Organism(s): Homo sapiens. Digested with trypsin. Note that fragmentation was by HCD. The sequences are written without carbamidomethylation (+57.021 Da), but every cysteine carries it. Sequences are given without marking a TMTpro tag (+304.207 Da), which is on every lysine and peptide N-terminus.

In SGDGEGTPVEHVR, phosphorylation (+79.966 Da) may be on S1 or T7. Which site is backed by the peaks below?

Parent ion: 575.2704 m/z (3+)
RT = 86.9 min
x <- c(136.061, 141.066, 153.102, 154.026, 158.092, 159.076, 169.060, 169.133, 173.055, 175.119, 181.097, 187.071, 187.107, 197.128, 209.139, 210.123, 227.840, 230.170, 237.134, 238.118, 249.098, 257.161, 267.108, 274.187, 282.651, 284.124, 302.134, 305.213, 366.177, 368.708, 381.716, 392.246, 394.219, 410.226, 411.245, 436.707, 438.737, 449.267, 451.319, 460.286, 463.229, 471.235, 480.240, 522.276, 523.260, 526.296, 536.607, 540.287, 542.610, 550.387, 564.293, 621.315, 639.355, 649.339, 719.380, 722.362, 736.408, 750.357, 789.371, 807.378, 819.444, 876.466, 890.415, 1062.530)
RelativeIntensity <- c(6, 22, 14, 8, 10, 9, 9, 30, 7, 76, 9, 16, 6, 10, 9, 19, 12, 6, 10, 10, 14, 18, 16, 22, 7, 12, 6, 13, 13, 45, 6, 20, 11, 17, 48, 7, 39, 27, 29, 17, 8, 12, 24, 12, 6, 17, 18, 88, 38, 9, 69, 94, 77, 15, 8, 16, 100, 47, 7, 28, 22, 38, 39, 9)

Position of the modification: T7. Written out: SGDGEGT[+79.9663]PVEHVR. A modification at T7 accounts for b3 at 564.293, b4 at 621.315 and b5 at 750.357, whereas one at S1 does not.

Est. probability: 99%
Fragment matches: 736.408 [y6], 621.315 [b4], 540.287 [y4], 639.355 [y5], 175.119 [y1], 564.293 [b3], 411.245 [y3], 750.357 [b5], 368.708 [y6 2+], 438.737 [y8-H3PO4 2+], 890.415 [b7-H3PO4], 542.610 [precursor-H3PO4 3+], 876.466 [y8-H3PO4], 169.133 [int(PV-CO)], 807.378 [b6], 449.267 [b2], 819.444 [y7-H3PO4], 274.187 [y2], 392.246 [b1], 257.161 [y2-NH3], 410.226 [y7-H3PO4 2+], 187.071 [int(GE)], 722.362 [a5], 267.108 [int(EH)], 249.098 [int(EH-H2O)], 366.177 [int(VEH)], 305.213 [tag ion], 522.276 [y4-H2O], 394.219 [y3-NH3], 237.134 [int(HV)], 197.128 [int(PV)], 158.092 [y1-NH3], 1062.530 [y10-H3PO4], 169.060 [int(GE-H2O)], 159.076 [int(GE-CO)], 209.139 [int(HV-CO)], 463.229 [int(PVEH)], 719.380 [y6-NH3], 173.055 [int(GD)], 789.371 [b6-H2O], 523.260 [y4-NH3]